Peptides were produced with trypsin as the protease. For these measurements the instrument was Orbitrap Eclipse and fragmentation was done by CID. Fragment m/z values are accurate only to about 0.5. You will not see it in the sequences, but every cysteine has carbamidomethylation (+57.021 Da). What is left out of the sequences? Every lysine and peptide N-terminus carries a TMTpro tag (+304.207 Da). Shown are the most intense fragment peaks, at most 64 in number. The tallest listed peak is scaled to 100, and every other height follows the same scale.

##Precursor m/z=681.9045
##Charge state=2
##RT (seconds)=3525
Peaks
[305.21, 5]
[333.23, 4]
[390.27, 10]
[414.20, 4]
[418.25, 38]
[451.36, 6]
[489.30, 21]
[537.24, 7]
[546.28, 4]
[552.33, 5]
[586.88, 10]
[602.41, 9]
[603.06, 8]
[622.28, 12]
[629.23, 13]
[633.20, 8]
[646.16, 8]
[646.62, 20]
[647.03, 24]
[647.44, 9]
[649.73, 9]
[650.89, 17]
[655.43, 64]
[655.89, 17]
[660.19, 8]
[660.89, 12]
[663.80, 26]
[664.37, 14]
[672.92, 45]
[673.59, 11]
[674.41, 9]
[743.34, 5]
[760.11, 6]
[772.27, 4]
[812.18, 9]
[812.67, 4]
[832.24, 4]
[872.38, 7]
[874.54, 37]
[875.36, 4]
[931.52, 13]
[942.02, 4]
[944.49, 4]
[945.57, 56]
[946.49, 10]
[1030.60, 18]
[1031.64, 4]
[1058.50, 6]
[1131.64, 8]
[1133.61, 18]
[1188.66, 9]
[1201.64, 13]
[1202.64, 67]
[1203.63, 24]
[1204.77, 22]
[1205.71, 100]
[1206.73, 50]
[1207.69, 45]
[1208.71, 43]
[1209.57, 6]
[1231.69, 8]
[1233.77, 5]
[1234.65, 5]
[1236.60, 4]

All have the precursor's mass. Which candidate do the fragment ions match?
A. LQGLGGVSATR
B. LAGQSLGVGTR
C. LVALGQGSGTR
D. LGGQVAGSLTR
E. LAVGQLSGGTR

Option: B; peptide: LAGQSLGVGTR. The number of matched b and y ions is 7 for A, 11 for B, 5 for C, 4 for D and 8 for E.

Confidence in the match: 99%
Assignments:
| m/z | ion |
|---|---|
| 333.23 | y3 |
| 390.27 | a1 |
| 414.20 | y4-H2O |
| 418.25 | b1 |
| 489.30 | y5 or b2 |
| 546.28 | b3 |
| 602.41 | y6 |
| 672.92 | precursor-H2O²⁺ |
| 674.41 | b4 |
| 743.34 | b5-H2O |
| 874.54 | y9 or b6 |
| 931.52 | b7 |
| 945.57 | y10 |
| 946.49 | y10 M+1 |
| 1030.60 | b8 |
| 1031.64 | b8 M+1 |
| 1188.66 | b10 |